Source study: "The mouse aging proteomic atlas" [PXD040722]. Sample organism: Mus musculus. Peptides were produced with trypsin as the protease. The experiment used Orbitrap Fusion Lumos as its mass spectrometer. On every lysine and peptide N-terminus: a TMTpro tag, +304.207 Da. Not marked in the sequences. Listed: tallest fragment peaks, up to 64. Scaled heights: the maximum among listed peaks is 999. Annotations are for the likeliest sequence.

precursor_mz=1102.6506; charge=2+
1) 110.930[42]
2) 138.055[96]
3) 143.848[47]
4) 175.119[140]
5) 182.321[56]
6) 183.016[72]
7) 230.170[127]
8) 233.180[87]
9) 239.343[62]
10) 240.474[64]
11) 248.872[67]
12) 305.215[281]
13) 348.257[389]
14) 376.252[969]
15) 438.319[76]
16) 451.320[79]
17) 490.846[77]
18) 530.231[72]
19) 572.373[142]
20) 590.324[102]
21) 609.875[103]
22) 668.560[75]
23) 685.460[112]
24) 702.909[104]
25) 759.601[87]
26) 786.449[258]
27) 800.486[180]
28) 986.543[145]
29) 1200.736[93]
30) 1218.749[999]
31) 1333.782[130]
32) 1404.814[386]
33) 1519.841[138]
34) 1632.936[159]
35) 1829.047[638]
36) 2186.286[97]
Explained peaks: [(175.119, "y1"), (305.215, "whole tag"), (348.257, "a1"), (376.252, "b1"), (572.373, "b3"), (590.324, "y5"), (609.875, "y8++"), (685.460, "b4"), (702.909, "y10++"), (786.449, "y7"), (800.486, "b5"), (986.543, "b7"), (1200.736, "y8-H2O"), (1218.749, "y8"), (1333.782, "y9"), (1404.814, "y10"), (1519.841, "y11"), (1632.936, "y12"), (1829.047, "y14")]
Interpretation: APVIDADKPVSSQLR
Assignment confidence: 99%
Other contenders: n/a
Modifications: only the fixed ones
Chemical formula: C85[13C]14H168N22[15N]4O29
Calculated monoisotopic mass: 2203.2822 Da
Mass error: +2.0 ppm
Intensity explained: 81%
Bond coverage: 9 of 14
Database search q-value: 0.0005
Protein match: Cytoplasmic dynein 1 heavy chain 1 (Dync1h1, Q9JHU4)
Location: 120-134
Protein's organism: Mus musculus
Order taken from the database: P2-V3, P9-V10, S11-L14